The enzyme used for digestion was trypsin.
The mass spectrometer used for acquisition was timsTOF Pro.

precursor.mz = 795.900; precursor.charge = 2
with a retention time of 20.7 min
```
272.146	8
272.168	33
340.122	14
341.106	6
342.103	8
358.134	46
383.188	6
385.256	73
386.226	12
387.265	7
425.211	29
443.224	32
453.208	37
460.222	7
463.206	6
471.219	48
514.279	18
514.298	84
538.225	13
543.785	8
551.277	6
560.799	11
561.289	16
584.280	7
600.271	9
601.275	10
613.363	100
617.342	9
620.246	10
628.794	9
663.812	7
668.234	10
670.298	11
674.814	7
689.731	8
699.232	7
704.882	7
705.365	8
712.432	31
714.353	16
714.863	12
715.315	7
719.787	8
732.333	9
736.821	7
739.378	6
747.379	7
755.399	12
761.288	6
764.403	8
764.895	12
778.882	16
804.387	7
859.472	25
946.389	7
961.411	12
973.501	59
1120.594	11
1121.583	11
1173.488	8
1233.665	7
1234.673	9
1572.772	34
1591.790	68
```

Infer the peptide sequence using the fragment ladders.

Taking the precursor at m/z 795.900 with its charge of 2+, we get a neutral mass of 1589.785 Da.

From the C-terminus, the y series, with water plus one proton (19.018) as its origin:
y2 272.168: +253.150 = a gap that could be P + R
y3 385.256: +113.088 = L/I
y4 514.298: +129.042 = E
y5 613.363: +99.065 = V
y6 712.432: +99.069 = V
y7 859.472: +147.040 = M(+15.99)
y8 973.501: +114.029 = N
y10 1233.665: +260.164 = a gap that could be F + L/I
Between the last y ion and the whole peptide (MH+): 357.13 = unidentified residues

Series: b; read from: N-terminus; start: a proton (1.007):
b? 358.134: +357.127 = unidentified residues
b? 471.219: +113.085 = L/I
b? 732.333: +261.114 = a gap that could be F + N

Joining the ladders at b 471.219 and y 973.501: 147.08 = F

Together the steps give [357.127 Da]LFNM(ox)VVEL[253.150 Da], with each open stretch written as its mass. L = Leu or Ile.

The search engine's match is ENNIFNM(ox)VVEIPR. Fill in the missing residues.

- ENN: calculated 357.128, observed 357.127
- PR: calculated 253.154, observed 253.150
Peptide mass: 1589.787 Da (calculated).

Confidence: firm
Peak identities: [(272.168, "y2"), (340.122, "b3-H2O"), (341.106, "b3-NH3"), (358.134, "b3"), (385.256, "y3"), (443.224, "a4"), (453.208, "b4-H2O"), (460.222, "NM(ox)VV internal"), (471.219, "b4"), (514.298, "y4"), (560.799, "y9++"), (600.271, "b5-H2O"), (613.363, "y5"), (617.342, "y10++"), (712.432, "y6"), (715.315, "b6-NH3"), (732.333, "b6"), (859.472, "y7"), (961.411, "b8-NH3"), (973.501, "y8"), (1120.594, "y9"), (1233.665, "y10"), (1234.673, "y10 isotope")]